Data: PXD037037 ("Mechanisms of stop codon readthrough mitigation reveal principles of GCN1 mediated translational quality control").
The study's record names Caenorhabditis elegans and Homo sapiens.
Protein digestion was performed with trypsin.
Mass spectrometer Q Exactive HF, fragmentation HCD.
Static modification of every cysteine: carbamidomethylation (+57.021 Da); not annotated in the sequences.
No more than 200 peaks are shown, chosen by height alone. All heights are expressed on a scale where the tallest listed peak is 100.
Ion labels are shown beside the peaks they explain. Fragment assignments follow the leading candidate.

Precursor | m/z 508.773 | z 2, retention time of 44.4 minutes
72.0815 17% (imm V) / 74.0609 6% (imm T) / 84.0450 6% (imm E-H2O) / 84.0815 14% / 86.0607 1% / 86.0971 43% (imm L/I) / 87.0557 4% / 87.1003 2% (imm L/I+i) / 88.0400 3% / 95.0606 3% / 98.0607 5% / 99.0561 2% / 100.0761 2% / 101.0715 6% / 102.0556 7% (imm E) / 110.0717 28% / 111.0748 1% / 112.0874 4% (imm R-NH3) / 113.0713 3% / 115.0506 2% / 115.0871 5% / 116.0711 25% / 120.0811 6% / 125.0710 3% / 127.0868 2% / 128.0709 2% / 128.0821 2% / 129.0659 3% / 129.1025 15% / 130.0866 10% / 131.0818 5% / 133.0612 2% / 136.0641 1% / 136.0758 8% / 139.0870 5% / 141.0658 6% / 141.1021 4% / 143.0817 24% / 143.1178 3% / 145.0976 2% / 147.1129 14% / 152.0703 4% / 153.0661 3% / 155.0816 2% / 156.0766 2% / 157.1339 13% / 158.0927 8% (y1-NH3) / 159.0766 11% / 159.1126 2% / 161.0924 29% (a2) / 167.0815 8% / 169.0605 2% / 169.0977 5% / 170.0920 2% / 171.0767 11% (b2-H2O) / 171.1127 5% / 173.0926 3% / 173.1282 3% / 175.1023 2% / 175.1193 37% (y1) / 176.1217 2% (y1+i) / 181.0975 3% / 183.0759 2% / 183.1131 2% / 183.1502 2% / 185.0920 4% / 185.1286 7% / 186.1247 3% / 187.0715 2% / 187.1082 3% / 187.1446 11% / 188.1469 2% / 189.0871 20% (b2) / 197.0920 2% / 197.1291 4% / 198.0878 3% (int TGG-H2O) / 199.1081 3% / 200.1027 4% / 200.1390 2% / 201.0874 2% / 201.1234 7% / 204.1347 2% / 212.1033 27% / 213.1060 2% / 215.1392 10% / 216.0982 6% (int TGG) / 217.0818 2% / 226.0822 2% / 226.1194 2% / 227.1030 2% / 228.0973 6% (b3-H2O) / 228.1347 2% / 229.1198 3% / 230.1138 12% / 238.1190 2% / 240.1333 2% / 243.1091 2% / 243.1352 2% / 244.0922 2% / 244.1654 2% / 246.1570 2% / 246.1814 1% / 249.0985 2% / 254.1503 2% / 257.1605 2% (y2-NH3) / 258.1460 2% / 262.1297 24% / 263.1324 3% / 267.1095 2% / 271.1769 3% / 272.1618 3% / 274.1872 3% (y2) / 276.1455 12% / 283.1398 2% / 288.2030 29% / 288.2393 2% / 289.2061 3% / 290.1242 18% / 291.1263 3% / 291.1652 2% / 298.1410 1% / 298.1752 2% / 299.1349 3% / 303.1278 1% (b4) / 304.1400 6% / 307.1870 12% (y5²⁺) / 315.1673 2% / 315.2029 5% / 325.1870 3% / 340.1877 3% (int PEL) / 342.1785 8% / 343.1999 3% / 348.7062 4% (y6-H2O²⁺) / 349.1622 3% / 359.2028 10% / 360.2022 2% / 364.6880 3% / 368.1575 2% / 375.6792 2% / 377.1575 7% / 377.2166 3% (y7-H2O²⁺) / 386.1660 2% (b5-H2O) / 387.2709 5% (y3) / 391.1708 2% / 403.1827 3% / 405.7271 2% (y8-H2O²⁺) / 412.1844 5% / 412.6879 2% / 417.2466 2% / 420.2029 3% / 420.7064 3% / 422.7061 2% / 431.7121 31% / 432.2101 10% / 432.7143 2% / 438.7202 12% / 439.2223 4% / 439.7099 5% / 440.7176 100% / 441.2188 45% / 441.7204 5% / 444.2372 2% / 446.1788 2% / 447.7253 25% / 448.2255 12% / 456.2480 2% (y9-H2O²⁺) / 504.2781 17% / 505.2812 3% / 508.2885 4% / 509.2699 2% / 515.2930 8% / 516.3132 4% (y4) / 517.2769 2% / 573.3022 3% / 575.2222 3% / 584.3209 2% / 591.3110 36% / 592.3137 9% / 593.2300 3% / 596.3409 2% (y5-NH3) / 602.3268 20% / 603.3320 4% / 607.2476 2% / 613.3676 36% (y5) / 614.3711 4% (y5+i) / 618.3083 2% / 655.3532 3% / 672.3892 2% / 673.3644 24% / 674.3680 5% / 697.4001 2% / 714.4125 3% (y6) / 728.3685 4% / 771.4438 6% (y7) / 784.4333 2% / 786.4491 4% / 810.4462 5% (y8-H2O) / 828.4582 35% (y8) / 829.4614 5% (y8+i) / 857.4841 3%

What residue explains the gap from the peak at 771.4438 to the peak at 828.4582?
Gap of 57.0144 observed, consistent with residue mass 57.0215 for glycine (G).

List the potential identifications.
STGGTPELVR (99%)